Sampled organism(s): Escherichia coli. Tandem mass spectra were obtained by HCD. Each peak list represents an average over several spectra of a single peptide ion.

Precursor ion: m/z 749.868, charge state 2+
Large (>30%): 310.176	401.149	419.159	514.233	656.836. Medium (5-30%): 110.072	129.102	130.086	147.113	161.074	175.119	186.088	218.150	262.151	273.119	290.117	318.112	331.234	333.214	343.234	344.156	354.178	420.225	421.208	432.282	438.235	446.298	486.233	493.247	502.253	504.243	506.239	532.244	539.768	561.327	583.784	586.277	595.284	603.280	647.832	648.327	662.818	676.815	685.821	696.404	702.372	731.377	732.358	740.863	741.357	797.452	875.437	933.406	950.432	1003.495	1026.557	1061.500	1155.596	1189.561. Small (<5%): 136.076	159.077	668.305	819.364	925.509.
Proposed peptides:
  ADFREEANKQYK | 99%
PTMs: none
Chemical formula: C65H99N19O22
Cleavages seen: 6 of 11
Taxon: Escherichia coli
Order taken from the database: A1-D2, F3-A7
Explained peaks:
ion	m/z
y10++	656.836
y2	310.176
y1-H2O	129.102
b9	1061.500
parent-NH3++	741.357
y1	147.113
b10++	595.284
b10-H2O++	586.277
b11++	676.815
b10	1189.561
y10-NH3++	648.327
parent-H2O++	740.863
b8	933.406
y3-NH3	421.208
REEA internal	486.233
y3	438.235
y3-H2O	420.225
y1-NH3	130.086
y10-H2O++	647.832
a2	159.077
Imm-Y	136.076
b7	819.364
b11-NH3++	668.305